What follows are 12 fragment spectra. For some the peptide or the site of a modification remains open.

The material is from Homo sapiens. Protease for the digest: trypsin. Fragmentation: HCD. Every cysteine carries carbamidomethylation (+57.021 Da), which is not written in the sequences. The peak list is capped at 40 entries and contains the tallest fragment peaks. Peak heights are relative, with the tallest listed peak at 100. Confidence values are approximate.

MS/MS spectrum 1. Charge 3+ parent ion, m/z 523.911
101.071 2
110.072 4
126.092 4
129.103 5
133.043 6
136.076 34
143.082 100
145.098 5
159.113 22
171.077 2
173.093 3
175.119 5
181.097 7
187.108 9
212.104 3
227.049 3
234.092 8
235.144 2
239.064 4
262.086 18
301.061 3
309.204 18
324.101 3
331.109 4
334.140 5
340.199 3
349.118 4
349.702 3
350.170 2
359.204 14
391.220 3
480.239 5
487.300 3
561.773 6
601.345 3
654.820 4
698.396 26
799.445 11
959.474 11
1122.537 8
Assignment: [+43.0058]-SMSVYCTPNKPSR
Reliability: 99%
Modified residues: carbamylation on the N-terminus
Formula: C64H104N20O22S2
Labelled peaks: 136.076 [imm. Y], 698.396 [y6], 159.113 [internal-SV-CO], 262.086 [b2], 359.204 [y3], 799.445 [y7], 959.474 [y8], 187.108 [internal-SV], 234.092 [a2], 1122.537 [y9], 133.043 [imm. C(cam)], 561.773 [y9(2+)], 175.119 [y1], 480.239 [y8(2+)], 654.820 [y11(2+)], 331.109 [b3-H2O], 349.118 [b3], 349.702 [y6(2+)], 324.101 [internal-YC], 340.199 [internal-PNK], 212.104 [internal-PN], 391.220 [y7-H2O(2+)], 601.345 [y5], 487.300 [y4], 350.170 [internal-SVY]

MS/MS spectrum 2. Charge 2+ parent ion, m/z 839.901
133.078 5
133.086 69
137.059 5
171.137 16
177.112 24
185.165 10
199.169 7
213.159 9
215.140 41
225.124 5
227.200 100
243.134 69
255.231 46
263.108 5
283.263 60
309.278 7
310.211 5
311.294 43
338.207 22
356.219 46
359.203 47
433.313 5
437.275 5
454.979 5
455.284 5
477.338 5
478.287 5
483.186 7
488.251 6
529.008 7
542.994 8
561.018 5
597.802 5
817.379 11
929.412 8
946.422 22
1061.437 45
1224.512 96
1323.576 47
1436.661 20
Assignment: EIIVYDENTNEPSR
Reliability: 99%
Modified residues: none
Formula: C71H111N19O28
Labelled peaks: 1224.512 [y10], 243.134 [b2], 1323.576 [y11], 359.203 [y3], 356.219 [b3], 1061.437 [y9], 215.140 [a2], 338.207 [b3-H2O], 946.422 [y8], 1436.661 [y12], 817.379 [y7], 185.165 [internal-IV-CO], 213.159 [internal-IV], 488.251 [y4], 455.284 [b4], 437.275 [b4-H2O], 225.124 [b2-H2O]

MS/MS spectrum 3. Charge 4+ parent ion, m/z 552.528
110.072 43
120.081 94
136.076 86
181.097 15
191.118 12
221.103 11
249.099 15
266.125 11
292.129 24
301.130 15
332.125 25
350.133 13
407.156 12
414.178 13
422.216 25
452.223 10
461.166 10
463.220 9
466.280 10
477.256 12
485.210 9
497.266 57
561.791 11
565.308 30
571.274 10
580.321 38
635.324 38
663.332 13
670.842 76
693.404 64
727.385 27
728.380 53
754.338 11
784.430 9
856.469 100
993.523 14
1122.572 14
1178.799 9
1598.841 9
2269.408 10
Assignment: YQDSFLLAFEHYINYRK
Reliability: 99%
Modified residues: none
Formula: C105H147N25O28
Labelled peaks: 856.469 [y6], 120.081 [imm. F], 136.076 [imm. Y], 670.842 [y10(2+)], 693.404 [y5], 497.266 [y7(2+)], 110.072 [imm. H], 635.324 [y9(2+)], 580.321 [y4], 727.385 [y11(2+)], 332.125 [internal-DSF-H2O], 292.129 [b2], 301.130 [internal-HY], 1122.572 [y8], 993.523 [y7], 350.133 [internal-DSF], 414.178 [internal-FEH], 407.156 [b3], 561.791 [y8(2+)], 754.338 [b6], 466.280 [y3], 463.220 [internal-DSFL]

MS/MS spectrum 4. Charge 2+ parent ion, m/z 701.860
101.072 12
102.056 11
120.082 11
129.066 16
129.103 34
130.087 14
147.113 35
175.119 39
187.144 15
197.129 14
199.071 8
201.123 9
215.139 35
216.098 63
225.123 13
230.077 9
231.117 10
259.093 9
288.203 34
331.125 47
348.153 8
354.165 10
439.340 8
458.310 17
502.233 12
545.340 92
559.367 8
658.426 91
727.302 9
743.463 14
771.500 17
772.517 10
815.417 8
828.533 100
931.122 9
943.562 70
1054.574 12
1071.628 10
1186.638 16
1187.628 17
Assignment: TNDQ[+0.9840]DGLISGILR
Reliability: 85%
Not ruled out: TNDQDGLISGILR selected as M+1 (10%)
Modified residues: deamidation on Q4
Formula: C58H99N17O23
Labelled peaks, assuming the first: 828.533 [y8], 545.340 [y5], 658.426 [y6], 943.562 [y9], 216.098 [b2], 331.125 [b3], 175.119 [y1], 288.203 [y2], 1187.628 [y11], 771.500 [y7], 458.310 [y4], 230.077 [internal-ND], 201.123 [internal-IS], 199.071 [b2-NH3]

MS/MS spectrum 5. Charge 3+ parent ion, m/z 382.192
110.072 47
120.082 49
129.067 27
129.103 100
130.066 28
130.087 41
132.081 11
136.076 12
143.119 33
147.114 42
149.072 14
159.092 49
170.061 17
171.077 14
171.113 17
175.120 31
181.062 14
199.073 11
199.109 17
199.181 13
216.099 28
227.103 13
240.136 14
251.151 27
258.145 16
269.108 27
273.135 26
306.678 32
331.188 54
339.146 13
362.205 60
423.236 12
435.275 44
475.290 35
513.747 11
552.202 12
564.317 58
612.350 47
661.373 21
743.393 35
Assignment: TNWMHLSQK
Reliability: 99%
Modified residues: none
Formula: C50H77N15O14S
Labelled peaks: 129.103 [y1-H2O], 362.205 [y3], 159.092 [imm. W], 110.072 [imm. H], 612.350 [y5], 147.114 [y1], 130.087 [y1-NH3], 475.290 [y4], 743.393 [y6], 306.678 [y5(2+)], 216.099 [b2], 258.145 [y2-NH3], 199.073 [b2-NH3], 513.747 [y8-NH3(2+)]

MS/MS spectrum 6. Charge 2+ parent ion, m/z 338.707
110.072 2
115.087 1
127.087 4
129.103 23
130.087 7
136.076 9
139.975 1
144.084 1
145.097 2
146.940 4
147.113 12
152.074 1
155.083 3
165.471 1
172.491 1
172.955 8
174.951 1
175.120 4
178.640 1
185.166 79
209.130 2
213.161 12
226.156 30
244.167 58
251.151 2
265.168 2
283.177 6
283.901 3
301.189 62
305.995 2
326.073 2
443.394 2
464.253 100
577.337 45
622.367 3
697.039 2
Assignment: VLYGPK
Reliability: 99%
Modified residues: none
Formula: C33H53N7O8
Labelled peaks: 464.253 [y4], 185.166 [a2], 301.189 [y3], 244.167 [y2], 577.337 [y5], 226.156 [y2-H2O], 129.103 [y1-H2O], 147.113 [y1], 213.161 [b2], 136.076 [imm. Y], 130.087 [y1-NH3], 283.177 [y3-H2O], 127.087 [internal-GP-CO], 155.083 [internal-GP]

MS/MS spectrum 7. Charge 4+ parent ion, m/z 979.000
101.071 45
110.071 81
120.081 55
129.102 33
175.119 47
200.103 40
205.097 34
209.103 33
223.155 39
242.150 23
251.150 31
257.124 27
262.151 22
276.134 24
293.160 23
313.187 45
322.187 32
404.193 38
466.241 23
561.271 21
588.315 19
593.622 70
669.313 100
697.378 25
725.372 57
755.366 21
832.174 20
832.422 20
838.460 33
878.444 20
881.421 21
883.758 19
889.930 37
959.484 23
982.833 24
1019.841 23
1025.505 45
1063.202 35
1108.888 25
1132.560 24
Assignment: FGAQLAHIQALISGIEAQLGDVRADSERQNQEYQR selected as M+1
Reliability: 90%
Modified residues: none
Formula: C167H267N53O56
Labelled peaks: 669.313 [y10(2+)], 110.071 [imm. H], 593.622 [y14(3+)], 725.372 [b7], 120.081 [imm. F], 175.119 [y1], 101.071 [imm. Q], 313.187 [internal-AQL], 1025.505 [y27(3+)], 200.103 [internal-AQ], 223.155 [internal-HI-CO], 404.193 [b4], 889.930 [y14(2+)], 1063.202 [y28(3+)], 205.097 [b2], 209.103 [internal-AH], 838.460 [b8], 322.187 [internal-LAH], 251.150 [internal-HI], 257.124 [internal-GAQ], 697.378 [a7], 1108.888 [y29(3+)], 982.833 [y26(3+)], 276.134 [b3], 242.150 [internal-QL], 466.241 [y3], 561.271 [y8(2+)], 881.421 [y14-NH3(2+)], 883.758 [y23(3+)], 588.315 [b6]

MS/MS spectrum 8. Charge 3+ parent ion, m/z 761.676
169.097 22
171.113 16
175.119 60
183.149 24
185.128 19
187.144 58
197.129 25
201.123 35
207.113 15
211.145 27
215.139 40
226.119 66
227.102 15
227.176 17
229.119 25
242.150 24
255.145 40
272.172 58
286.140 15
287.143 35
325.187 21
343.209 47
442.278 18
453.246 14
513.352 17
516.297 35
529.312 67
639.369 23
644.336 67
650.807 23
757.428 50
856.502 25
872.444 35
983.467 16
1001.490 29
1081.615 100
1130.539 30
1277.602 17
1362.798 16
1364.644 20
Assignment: [+42.0106]-MLTDSGGGGTSFEEDLDSVAPR
Reliability: 99%
Modified residues: acetylation on the N-terminus
Formula: C94H147N25O39S
Labelled peaks: 644.336 [y6], 529.312 [y5], 175.119 [y1], 187.144 [internal-LT-CO], 272.172 [y2], 757.428 [y7], 343.209 [y3], 255.145 [y2-NH3], 215.139 [internal-LT], 201.123 [internal-DL-CO], 872.444 [y8], 287.143 [b2], 1130.539 [y10], 1001.490 [y9], 197.129 [internal-LT-H2O], 229.119 [internal-DL], 169.097 [internal-AP], 1364.644 [y12], 442.278 [y4], 1277.602 [y11], 171.113 [internal-VA]

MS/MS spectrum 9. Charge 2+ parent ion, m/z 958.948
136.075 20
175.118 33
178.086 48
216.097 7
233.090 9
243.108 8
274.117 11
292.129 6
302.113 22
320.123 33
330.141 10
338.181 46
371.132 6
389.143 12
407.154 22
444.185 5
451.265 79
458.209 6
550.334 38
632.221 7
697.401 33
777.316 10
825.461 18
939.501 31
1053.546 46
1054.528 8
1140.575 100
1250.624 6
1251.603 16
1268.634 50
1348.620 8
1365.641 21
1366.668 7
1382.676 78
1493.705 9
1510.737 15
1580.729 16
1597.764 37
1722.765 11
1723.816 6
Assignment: [+42.0106]-YNSQNQSNNQFVLYR
Reliability: 99%
Modified residues: acetylation on the N-terminus
Formula: C83H121N25O28
Labelled peaks: 1140.575 [y9], 451.265 [y3], 1382.676 [y11], 1268.634 [y10], 178.086 [a1], 338.181 [y2], 1053.546 [y8], 550.334 [y4], 1597.764 [y13], 320.123 [b2], 175.118 [y1], 697.401 [y5], 939.501 [y7], 302.113 [b2-H2O], 407.154 [b3], 1365.641 [y11-NH3], 136.075 [imm. Y], 825.461 [y6], 1251.603 [y10-NH3], 1580.729 [y13-NH3], 1510.737 [y12], 389.143 [b3-H2O], 330.141 [internal-NSQ], 777.316 [b6], 1493.705 [y12-NH3], 243.108 [internal-QN], 216.097 [internal-SQ], 292.129 [a2], 1250.624 [y10-H2O], 444.185 [internal-NSQN]

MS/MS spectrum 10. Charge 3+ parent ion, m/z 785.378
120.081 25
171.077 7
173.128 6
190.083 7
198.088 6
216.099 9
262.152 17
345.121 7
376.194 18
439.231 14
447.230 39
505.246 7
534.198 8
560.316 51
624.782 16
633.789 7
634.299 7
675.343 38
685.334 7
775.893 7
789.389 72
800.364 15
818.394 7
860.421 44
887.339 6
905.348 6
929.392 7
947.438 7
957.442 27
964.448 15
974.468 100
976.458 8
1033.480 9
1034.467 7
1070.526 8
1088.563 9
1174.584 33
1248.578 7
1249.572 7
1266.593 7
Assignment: VGPNATYNFSQSLNANDLANSR selected as M+1
Reliability: 90%
Modified residues: none
Formula: C99H153N31O36
Labelled peaks: 974.468 [y9], 789.389 [y7], 560.316 [y5], 860.421 [y8], 447.230 [y4], 675.343 [y6], 1174.584 [y11], 957.442 [y9-NH3], 120.081 [imm. F], 376.194 [y3], 262.152 [y2], 800.364 [b8-NH3], 964.448 [b9], 439.231 [b5], 1033.480 [b10-H2O], 216.099 [internal-SQ], 1070.526 [y10-NH3], 1249.572 [b12-H2O iso1], 947.438 [b9-NH3], 1034.467 [b10-NH3], 685.334 [b7-H2O], 1266.593 [b12], 1248.578 [b12-H2O], 198.088 [internal-SQ-H2O]

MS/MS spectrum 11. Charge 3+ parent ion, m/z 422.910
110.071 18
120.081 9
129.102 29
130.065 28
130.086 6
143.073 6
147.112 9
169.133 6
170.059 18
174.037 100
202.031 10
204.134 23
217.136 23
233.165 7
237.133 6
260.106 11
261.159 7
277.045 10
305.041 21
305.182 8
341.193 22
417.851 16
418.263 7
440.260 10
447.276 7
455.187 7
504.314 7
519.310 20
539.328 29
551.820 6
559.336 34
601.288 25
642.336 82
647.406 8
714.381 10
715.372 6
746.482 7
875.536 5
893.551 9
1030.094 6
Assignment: MQ[+0.9840]IFVKTLTGK
Reliability: 50%
Not ruled out: MQIFVKTLTGK selected as M+1 (45%)
The extra dalton could be deamidation or an isotope peak.
Labelled peaks, assuming the first: 559.336 [y10-H2O(2+)], 129.102 [y1-H2O], 204.134 [y2], 519.310 [y5], 120.081 [imm. F], 893.551 [y8], 147.112 [y1], 647.406 [y6], 305.182 [y3], 746.482 [y7], 447.276 [y8(2+)], 418.263 [y4], 130.086 [y1-NH3], 875.536 [y8-H2O]

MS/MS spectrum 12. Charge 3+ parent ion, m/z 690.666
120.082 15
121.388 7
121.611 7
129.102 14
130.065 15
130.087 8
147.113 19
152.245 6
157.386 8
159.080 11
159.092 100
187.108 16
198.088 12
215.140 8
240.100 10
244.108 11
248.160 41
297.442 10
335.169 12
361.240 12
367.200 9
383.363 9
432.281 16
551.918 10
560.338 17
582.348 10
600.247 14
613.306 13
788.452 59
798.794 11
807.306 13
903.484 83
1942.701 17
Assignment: GTGFGTGSTASGWDVEQALTK
Reliability: 90%
Modified residues: none
Formula: C89H136N24O33
Labelled peaks: 159.092 [imm. W], 903.484 [y8], 788.452 [y7], 248.160 [y2], 147.113 [y1], 560.338 [y5], 432.281 [y4], 120.082 [imm. F], 129.102 [y1-H2O], 361.240 [y3], 198.088 [b3-H2O], 244.108 [internal-GW], 130.087 [y1-NH3], 215.140 [internal-LT]